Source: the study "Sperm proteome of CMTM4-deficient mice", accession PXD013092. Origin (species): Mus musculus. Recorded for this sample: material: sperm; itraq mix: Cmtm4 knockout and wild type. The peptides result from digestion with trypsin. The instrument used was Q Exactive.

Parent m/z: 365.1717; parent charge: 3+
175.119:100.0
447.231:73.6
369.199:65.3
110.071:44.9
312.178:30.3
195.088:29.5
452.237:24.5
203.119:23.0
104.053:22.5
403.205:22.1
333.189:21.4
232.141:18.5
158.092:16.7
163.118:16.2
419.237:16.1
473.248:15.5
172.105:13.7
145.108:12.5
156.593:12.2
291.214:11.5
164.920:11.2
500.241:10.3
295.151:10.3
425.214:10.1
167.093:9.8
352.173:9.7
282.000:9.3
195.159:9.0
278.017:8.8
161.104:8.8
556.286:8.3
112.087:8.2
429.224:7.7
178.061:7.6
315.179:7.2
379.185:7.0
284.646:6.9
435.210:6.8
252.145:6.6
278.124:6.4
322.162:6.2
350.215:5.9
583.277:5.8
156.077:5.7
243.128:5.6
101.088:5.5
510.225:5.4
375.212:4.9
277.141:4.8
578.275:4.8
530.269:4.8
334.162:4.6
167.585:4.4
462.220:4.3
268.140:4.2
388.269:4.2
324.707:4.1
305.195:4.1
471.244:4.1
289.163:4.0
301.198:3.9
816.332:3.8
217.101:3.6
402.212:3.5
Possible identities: {"(itraq4)-STNM(ox)MGHR": "70%", "(itraq4)-STNMM(ox)GHR": "30%"}
Species: Mus musculus
Measured neutral mass: 1092.493 Da
Marked peaks (best match): 104.05 is imm M; 110.07 is imm H; 112.09 is imm R-NH3; 145.11 is whole tag; 156.59 is y2^2+; 158.09 is y1-NH3; 167.09 is int. GH-CO; 175.12 is y1; 195.09 is int. GH; 232.14 is b1; 295.15 is y2-NH3; 305.20 is a2; 312.18 is y2; 315.18 is b2-H2O; 333.19 is b2; 352.17 is y3-NH3; 369.20 is y3; 419.24 is a3; 429.22 is b3-H2O; 447.23 is b3; 500.24 is y4; 530.27 is b4-CH4SO; 583.28 is y5-CH4SO